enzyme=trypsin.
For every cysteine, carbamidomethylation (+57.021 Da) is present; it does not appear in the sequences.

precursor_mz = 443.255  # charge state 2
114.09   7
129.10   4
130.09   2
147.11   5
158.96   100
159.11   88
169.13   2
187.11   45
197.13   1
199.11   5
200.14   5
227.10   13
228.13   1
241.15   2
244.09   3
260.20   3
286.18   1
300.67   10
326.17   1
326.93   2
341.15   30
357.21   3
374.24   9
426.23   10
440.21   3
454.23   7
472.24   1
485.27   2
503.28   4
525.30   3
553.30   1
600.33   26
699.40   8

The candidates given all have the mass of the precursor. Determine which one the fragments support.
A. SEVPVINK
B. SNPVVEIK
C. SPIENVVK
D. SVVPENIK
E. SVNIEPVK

D
The b and y ion matches total 2 for A, 2 for B, 1 for C, 9 for D and 3 for E.

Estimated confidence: firm
What each peak is: 147.11 is y1, 260.20 is y2, 374.24 is y3, 503.28 is y4, 600.33 is y5, 300.67 is y5++, 699.40 is y6, 187.11 is b2, 286.18 is b3, 129.10 is y1-H2O, 130.09 is y1-NH3, 357.21 is y3-NH3, 485.27 is y4-H2O, 159.11 is a2, 169.13 is internal-VP-CO, 197.13 is internal-VP, 199.11 is internal-PE-CO, 200.14 is internal-NI-CO, 227.10 is internal-PE, 228.13 is internal-NI, 244.09 is internal-EN, 326.17 is internal-VPE, 341.15 is internal-PEN, 440.21 is internal-VPEN, 454.23 is internal-PENI